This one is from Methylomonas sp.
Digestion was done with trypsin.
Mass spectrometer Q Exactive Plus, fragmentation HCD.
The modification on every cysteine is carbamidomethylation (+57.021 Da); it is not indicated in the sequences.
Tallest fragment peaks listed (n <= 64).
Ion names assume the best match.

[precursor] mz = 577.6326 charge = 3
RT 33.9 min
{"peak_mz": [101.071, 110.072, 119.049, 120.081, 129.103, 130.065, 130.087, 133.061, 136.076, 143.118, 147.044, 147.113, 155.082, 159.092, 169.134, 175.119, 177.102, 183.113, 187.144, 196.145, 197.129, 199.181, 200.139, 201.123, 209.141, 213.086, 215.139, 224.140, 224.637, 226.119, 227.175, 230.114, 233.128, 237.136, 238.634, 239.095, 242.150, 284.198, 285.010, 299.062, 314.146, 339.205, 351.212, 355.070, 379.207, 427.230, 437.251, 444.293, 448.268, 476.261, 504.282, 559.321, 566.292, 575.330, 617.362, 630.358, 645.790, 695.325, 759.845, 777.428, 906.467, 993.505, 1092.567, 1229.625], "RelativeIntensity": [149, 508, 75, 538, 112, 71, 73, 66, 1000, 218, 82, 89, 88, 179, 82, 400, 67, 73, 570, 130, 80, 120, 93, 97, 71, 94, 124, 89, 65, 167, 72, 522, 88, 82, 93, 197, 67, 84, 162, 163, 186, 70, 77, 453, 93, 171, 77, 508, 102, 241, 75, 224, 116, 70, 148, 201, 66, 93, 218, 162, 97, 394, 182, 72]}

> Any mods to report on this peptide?
No, none to report.

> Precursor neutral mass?
The neutral mass is 1729.876 Da, from (m/z − 1.00728) × 3.

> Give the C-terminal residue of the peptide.
Arginine, R.

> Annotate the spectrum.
[(175.119, "y1 +R"), (444.293, "y4 +GLV"), (559.321, "y5 +D"), (630.358, "y6 +A"), (777.428, "y7 +F"), (906.467, "y8 +E"), (993.505, "y9 +S"), (1092.567, "y10 +V"), (1229.625, "y11 +H"), (233.128, "a2"), (226.119, "int(PGA)"), (242.150, "int(GAL)"), (339.205, "int(PGAL)"), (379.207, "int(GALH)"), (437.251, "int(LHVS)"), (476.261, "int(PGALH)"), (575.330, "int(PGALHV)"), (110.072, "imm. H"), (120.081, "imm. F"), (136.076, "imm. Y")]

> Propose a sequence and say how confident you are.
1) YPGALHVSEFADGLVR (prob. 0.99)